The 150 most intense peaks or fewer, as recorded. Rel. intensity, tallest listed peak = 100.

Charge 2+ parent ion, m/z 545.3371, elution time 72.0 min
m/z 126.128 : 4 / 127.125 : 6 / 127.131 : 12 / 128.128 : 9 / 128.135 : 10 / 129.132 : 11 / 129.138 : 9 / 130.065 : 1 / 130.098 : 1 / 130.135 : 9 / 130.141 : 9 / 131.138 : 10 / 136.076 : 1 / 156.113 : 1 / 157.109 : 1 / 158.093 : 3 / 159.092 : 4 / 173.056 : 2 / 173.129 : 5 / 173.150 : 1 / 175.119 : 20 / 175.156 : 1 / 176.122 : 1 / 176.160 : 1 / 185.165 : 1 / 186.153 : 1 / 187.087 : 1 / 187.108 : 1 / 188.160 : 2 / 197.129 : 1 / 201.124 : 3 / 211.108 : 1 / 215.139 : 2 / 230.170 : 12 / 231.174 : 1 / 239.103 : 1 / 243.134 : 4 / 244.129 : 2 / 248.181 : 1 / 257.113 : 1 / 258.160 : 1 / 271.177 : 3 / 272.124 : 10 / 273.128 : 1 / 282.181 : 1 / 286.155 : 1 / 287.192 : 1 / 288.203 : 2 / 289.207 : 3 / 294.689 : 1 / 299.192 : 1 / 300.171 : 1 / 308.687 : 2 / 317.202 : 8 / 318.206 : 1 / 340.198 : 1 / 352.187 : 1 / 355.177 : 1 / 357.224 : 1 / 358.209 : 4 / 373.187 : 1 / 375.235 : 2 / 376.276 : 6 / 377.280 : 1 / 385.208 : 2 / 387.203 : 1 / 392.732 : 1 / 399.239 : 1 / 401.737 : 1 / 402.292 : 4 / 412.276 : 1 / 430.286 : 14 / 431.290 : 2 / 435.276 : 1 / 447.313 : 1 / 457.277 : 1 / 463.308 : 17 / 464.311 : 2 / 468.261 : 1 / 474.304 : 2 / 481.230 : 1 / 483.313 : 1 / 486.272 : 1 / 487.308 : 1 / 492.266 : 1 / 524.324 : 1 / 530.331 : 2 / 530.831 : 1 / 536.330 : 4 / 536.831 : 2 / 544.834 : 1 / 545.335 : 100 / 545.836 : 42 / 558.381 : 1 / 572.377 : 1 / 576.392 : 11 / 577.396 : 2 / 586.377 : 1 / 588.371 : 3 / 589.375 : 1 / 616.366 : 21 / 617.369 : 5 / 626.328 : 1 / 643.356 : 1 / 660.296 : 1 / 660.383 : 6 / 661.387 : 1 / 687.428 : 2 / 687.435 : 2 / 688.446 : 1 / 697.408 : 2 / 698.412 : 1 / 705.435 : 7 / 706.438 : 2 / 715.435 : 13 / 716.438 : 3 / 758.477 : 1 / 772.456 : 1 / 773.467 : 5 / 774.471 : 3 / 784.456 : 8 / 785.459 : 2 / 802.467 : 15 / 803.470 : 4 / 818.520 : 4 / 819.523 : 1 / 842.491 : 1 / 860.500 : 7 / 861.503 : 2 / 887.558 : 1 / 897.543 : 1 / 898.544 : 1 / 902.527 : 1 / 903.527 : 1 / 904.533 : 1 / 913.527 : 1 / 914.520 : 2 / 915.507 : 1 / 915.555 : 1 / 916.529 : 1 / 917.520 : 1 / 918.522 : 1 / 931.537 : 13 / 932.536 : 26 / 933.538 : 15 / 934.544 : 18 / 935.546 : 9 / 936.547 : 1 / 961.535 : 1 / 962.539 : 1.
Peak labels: 126.128 is reporter | 127.125 is reporter | 127.131 is reporter | 128.128 is reporter | 128.135 is reporter | 129.132 is reporter | 129.138 is reporter | 130.135 is reporter | 130.141 is reporter | 131.138 is reporter | 157.109 is y1-H2O | 158.093 is y1-NH3 | 159.092 is immonium W | 173.129 is internal SI-CO | 175.119 is y1 | 176.122 is y1 isotope | 187.108 is internal VS | 201.124 is internal SI | 230.170 is intact tag | 231.174 is intact tag isotope | 258.160 is internal WV-CO | 271.177 is y2-NH3 | 286.155 is internal WV | 288.203 is y2 | 289.207 is a1 | 300.171 is internal IW | 317.202 is b1 | 318.206 is b1 isotope | 355.177 is internal WVS-H2O | 357.224 is y3-H2O | 358.209 is y3-NH3 | 373.187 is internal WVS | 375.235 is y3 | 399.239 is internal IWV | 402.292 is a2 | 412.276 is b2-H2O | 430.286 is b2 | 431.290 is b2 isotope | 457.277 is y4-NH3 | 474.304 is y4 | 486.272 is internal IWVS | 536.330 is prec-H2O++ | 536.831 is prec-H2O++ isotope | 545.335 is prec++ | 545.836 is prec++ isotope | 588.371 is a3 | 589.375 is a3 isotope | 616.366 is b3 | 617.369 is b3 isotope | 643.356 is y5-NH3 | 660.383 is y5 | 661.387 is y5 isotope | 687.435 is a4 | 715.435 is b4 | 716.438 is b4 isotope | 773.467 is y6 | 774.471 is a5 | 784.456 is b5-H2O | 785.459 is b5-H2O isotope | 802.467 is b5 | 803.470 is b5 isotope | 887.558 is a6 | 897.543 is b6-H2O | 898.544 is b6-H2O isotope | 915.555 is b6
Top hit: [TMT6plex]-SIWVSIR, probability 0.99
Chemical formula: C48[13C]4H85N12[15N]O12
Precursor mass error: +4.7 ppm
Bond coverage: 6 of 6
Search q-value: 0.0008
Protein match: Apolipophorins (apolpp, Q9V496)
Measured neutral mass: 1088.660 Da
Order not shown by the fragments: none

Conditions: Taxonomy: Drosophila melanogaster. Sample conditions: run type: fraction series; strain: w1118; material: thorax (skeletal muscle), male; mixed conditions: age 1 week and 8 weeks; fraction: 13. Enzymatic digestion was performed using trypsin. MS instrument: Orbitrap Fusion | fragmentation: HCD.